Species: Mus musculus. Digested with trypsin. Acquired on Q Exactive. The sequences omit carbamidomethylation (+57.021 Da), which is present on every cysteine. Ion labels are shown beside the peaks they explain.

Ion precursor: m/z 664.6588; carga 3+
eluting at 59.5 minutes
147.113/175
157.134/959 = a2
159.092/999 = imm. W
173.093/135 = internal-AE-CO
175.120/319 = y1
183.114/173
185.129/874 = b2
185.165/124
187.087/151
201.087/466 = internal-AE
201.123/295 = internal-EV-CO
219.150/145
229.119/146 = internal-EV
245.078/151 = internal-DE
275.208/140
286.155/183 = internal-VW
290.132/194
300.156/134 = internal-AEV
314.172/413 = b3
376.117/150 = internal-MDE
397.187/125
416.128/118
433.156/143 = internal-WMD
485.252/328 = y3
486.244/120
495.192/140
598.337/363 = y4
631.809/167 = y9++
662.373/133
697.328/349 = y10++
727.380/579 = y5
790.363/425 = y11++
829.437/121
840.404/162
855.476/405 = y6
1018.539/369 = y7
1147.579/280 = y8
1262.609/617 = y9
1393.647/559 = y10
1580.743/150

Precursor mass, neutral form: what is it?
Subtract 1.00728 from the m/z and multiply the result by 3: 1990.955 Da.

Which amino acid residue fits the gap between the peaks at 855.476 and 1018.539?
The gap comes to 163.063. The residue that fits is tyrosine (Y), residue mass 163.063.

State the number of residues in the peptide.
A total of 15 residues.

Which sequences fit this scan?
1) LAEVWMDEYKEIFYR (0.99)

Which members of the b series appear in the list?
b2 and b3.

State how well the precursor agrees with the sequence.
Expected m/z 664.6572; deviation +2.3 ppm.

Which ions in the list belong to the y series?
y1, y3, y4, y5, y6, y7, y8, y9, y10 and y11.

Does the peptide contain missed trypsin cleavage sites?
1, after K10.